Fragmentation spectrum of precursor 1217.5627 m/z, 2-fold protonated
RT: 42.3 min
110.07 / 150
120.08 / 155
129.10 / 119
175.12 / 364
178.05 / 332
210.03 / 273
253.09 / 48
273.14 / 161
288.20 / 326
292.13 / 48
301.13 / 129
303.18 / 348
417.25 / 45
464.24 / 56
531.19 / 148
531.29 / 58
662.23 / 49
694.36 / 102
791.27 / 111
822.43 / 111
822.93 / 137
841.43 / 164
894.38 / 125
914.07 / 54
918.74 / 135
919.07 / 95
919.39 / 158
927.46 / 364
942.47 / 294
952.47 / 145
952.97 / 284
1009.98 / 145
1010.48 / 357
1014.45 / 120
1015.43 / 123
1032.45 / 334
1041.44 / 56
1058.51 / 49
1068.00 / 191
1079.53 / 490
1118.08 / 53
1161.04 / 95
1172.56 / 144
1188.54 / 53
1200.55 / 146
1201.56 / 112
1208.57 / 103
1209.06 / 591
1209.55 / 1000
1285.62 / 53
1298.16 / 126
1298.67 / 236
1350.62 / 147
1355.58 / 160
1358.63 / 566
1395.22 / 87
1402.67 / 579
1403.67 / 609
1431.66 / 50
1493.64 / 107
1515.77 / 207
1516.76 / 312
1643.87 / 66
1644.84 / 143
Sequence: NWDDMEKIWHHTFYNELR
Probability: 99%
Elemental formula: C111H152N30O31S
Calculated mass: 2433.0960 Da
Mass error: +6.1 ppm
Share of listed intensity explained: 62%
Bonds covered: 15 of 17
Precursor neutral mass: 2433.111 Da
Residues whose order the peaks leave open: N1-W2, W9-H10
Interpreted peaks: 110.07 -> Imm-H; 120.08 -> Imm-F; 175.12 -> y1+; 273.14 -> a2+; 288.20 -> y2+; 301.13 -> b2+; 417.25 -> y3+; 531.19 -> b4+; 531.29 -> y4+; 662.23 -> b5+; 694.36 -> y5+; 791.27 -> b6+; 822.43 -> y12++; 822.93 -> y12++ isotope; 841.43 -> y6+; 942.47 -> y7+; 952.47 -> y14++; 952.97 -> y14++ isotope; 1009.98 -> y15++; 1014.45 -> b8-H2O+; 1015.43 -> b8-NH3+; 1032.45 -> b8+; 1058.51 -> y16-H2O++; 1079.53 -> y8+; 1208.57 -> prec-H2O++; 1209.06 -> prec-NH3++; 1209.55 -> prec-NH3++ isotope; 1355.58 -> b10+; 1402.67 -> y10+; 1403.67 -> y10+ isotope; 1515.77 -> y11+; 1516.76 -> y11+ isotope; 1643.87 -> y12+

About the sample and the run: The origin of the sample is Homo sapiens. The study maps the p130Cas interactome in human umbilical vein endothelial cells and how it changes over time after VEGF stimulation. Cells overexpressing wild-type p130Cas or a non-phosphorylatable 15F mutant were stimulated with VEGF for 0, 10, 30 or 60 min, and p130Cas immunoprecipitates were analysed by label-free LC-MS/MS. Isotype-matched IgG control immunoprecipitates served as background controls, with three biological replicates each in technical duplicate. Experimental condition: strain: HUVEC; material: endothelial cell lysate immunoprecipitate; treatment: VEGF; time: 60 min; method: nanoLC-MS/MS Q Exactive, label-free DDA. How were the ions fragmented? By HCD.